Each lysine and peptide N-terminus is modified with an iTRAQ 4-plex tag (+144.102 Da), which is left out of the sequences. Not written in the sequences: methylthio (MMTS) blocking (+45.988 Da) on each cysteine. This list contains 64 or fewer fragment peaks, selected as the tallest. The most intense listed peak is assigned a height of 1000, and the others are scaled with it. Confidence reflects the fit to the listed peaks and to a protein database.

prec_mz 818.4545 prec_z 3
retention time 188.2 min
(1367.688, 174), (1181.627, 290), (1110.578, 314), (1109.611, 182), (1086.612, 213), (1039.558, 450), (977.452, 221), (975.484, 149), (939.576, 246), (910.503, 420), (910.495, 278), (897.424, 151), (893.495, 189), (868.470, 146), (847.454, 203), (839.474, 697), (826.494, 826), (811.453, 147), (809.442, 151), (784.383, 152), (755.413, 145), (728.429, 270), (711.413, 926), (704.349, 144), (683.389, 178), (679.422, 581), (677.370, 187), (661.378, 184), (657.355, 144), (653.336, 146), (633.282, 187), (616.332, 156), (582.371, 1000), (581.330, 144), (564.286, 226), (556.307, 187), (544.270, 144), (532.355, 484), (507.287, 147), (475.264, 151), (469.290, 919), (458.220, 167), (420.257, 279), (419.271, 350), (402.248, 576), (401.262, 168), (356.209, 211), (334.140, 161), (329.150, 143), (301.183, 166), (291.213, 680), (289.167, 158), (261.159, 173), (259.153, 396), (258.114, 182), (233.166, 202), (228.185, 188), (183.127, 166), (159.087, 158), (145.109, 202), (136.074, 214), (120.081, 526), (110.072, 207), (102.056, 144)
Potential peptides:
* NPLLEQAEAAGEFIFFIQK: 99%
Mods: only the fixed ones
Formula: C110[13C]6H177N25[15N]2O31
Calculated monoisotopic mass: 2452.3246 Da
Precursor error: +7.0 ppm
Cleavages seen: 17 of 18
Protein: Sulfurtransferase TusA family protein (DN052_09140, A0A2W1K2A6)
Residues: 57-75
Measured neutral mass: 2452.342 Da
Order not fixed by the main ion series: G11-E12
Annotation: y1 +K 291.213; y2 +Q 419.271; y3 +I 532.355; y4 +F 679.422; y5 +F 826.494; y6 +I 939.576; b1 +N 259.153; b2 +P 356.209; b3 +L 469.290; b4 +L 582.371; b5 +E 711.413; b6 +Q 839.474; b7 +A 910.503; b8 +E 1039.558; b9 +A 1110.578; b10 +A 1181.627; b12 +GE 1367.688; y2-H2O 401.262; y2-NH3 402.248; b7-NH3 893.495; internal FI-CO 233.166; internal FI 261.159; internal GEF 334.140; internal PLLEQ 581.330; E immonium 102.056; F immonium 120.081; intact tag 145.109

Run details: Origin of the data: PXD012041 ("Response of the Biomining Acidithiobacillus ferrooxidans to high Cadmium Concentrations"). Species: Acidithiobacillus ferrooxidans ATCC 53993. Recorded for this sample: strain: ATCC 53993; material: cells; itraq mix: control (114), adapted to 100 mM CdSO4 (115), 60 min shock in 75 mM CdSO4 (116). The proteins had been digested by trypsin. The mass spectrometer was TripleTOF 5600.